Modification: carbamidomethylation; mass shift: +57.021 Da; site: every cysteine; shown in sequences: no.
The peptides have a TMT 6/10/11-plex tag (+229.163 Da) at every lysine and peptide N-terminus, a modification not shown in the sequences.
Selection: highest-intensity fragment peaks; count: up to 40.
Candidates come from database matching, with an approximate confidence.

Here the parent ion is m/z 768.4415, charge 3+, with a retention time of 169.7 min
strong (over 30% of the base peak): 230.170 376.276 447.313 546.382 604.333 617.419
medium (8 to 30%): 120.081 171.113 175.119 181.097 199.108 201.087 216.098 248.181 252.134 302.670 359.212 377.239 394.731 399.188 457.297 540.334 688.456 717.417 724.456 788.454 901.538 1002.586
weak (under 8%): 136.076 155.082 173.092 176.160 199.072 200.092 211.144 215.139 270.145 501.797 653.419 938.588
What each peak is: 155.082 = internal TA-H2O, 171.113 = internal GL, 173.092 = internal TA, 181.097 = internal TP-H2O, 199.108 = internal TP, 201.087 = internal AE, 215.139 = internal LT, 216.098 = internal SQ, 230.170 = whole tag, 252.134 = internal PTA-H2O, 270.145 = internal PTA, 376.276 = y1+, 399.188 = internal PTAE, 447.313 = y2+, 457.297 = b3+, 540.334 = b4-CH4SO+, 546.382 = y3+, 604.333 = b4+, 617.419 = y4+, 653.419 = b5-CH4SO+, 688.456 = y5+, 717.417 = b5+, 724.456 = b6-CH4SO+, 788.454 = b6+, 901.538 = b7+, 938.588 = b8-CH4SO+, 1002.586 = b8+
Candidates, best first:
  GGLM[Oxidation]LALTPTAESQAAVAK (confidence 99%)
PTMs: oxidation on M4; Monoisotopic mass: 2302.2972 Da; Precursor mass error: +2.4 ppm; Intensity explained: 82%; Residues the ladder does not order: G1-L3, P9-Q14

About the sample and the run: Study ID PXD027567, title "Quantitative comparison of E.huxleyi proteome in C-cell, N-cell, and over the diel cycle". This sample is of Emiliania huxleyi origin. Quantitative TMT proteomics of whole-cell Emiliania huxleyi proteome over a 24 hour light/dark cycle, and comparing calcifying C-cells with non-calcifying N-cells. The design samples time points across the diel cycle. The digest was prepared with trypsin. MS2 spectra: HCD, acquired on Q Exactive HF.